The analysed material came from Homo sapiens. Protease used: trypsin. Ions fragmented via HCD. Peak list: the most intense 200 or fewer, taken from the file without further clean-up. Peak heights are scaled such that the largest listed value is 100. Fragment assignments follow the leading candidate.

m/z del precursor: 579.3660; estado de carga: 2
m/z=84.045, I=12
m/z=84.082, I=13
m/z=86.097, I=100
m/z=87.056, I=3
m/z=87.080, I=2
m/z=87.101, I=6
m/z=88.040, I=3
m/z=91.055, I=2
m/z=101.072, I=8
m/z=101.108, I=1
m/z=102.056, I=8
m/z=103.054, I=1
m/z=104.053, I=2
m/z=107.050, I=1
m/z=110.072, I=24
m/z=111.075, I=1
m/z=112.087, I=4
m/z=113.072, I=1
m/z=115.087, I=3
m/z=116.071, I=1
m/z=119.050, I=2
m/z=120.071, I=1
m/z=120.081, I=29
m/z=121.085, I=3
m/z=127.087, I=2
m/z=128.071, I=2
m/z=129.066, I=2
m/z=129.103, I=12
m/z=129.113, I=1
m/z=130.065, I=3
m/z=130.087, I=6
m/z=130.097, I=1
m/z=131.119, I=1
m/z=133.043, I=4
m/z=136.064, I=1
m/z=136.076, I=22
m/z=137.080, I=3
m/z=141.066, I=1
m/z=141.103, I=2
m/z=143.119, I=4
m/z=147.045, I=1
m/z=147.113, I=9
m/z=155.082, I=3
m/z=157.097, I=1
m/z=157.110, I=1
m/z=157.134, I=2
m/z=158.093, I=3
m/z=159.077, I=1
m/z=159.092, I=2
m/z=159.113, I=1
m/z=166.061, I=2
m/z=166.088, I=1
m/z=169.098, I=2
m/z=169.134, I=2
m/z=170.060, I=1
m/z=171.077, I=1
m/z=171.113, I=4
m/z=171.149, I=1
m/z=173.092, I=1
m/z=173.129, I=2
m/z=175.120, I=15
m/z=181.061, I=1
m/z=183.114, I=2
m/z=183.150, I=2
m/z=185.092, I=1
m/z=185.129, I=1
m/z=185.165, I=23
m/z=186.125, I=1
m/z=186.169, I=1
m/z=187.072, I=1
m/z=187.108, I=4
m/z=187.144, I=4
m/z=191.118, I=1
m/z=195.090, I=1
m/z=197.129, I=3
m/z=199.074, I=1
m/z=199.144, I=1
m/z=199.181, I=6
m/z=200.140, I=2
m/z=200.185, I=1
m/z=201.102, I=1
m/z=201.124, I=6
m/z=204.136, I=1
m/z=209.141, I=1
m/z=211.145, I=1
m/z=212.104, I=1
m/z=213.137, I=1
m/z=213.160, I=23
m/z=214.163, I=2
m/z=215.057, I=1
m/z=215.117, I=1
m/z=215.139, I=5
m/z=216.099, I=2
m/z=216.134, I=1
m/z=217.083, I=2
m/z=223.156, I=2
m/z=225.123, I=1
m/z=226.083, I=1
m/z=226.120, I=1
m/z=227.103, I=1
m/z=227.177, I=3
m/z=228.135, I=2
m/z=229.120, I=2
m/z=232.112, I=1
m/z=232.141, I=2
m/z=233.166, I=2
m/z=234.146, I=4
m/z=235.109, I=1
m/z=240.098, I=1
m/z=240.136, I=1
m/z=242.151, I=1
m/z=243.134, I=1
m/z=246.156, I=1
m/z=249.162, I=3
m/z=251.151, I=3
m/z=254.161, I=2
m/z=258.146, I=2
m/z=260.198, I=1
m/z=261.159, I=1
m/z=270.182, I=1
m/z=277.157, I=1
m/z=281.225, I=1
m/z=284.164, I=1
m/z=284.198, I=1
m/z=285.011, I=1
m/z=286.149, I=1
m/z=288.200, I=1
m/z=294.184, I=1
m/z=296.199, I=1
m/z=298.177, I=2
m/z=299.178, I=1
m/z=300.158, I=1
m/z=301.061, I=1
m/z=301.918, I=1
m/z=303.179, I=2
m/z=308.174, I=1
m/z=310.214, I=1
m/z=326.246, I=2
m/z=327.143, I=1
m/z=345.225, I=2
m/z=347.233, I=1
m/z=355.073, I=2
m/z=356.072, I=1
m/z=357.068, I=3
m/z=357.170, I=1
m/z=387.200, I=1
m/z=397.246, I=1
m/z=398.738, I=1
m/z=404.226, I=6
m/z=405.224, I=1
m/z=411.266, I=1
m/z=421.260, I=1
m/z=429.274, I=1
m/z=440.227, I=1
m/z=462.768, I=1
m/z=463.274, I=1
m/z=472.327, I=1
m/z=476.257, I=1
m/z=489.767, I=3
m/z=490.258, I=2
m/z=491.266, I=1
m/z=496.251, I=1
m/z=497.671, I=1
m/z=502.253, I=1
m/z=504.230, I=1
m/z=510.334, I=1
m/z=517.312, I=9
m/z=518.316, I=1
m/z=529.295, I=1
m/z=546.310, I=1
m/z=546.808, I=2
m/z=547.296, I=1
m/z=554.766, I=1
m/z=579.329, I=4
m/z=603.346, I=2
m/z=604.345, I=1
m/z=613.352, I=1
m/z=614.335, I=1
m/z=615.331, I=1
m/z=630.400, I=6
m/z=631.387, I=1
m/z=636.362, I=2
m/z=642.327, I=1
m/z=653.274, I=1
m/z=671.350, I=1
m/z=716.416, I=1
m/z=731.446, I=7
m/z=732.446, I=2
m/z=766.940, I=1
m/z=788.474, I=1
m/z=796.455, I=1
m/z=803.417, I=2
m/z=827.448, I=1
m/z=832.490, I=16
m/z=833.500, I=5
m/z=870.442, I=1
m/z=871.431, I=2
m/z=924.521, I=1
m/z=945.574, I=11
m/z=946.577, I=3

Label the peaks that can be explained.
{"86.097": "Imm-L/I", "87.101": "Imm-L/I 13C", "101.072": "internal AG-CO", "112.087": "Imm-R-NH3", "129.066": "internal AG", "129.113": "Imm-R", "155.082": "internal TA-H2O", "157.110": "y1-H2O+", "158.093": "y1-NH3+", "173.092": "internal TA", "175.120": "y1+", "185.165": "a2+", "186.169": "a2+ 13C", "187.144": "internal IT-CO", "197.129": "internal IT-H2O", "199.181": "internal LI-CO", "200.185": "internal LI-CO 13C", "213.160": "b2+", "214.163": "b2+ 13C", "215.117": "y2-NH3+", "215.139": "internal IT", "227.177": "internal LI", "232.141": "y2+", "286.149": "y3-NH3+", "303.179": "y3+", "326.246": "b3+", "387.200": "y4-NH3+", "404.226": "y4+", "429.274": "internal LITT", "510.334": "b5-H2O+", "517.312": "y5+", "518.316": "y5+ 13C", "630.400": "y6+", "731.446": "y7+", "732.446": "y7+ 13C", "832.490": "y8+", "833.500": "y8+ 13C", "945.574": "y9+", "946.577": "y9+ 13C"}

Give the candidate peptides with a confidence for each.
VLITTLITAGR
P(correct): 0.99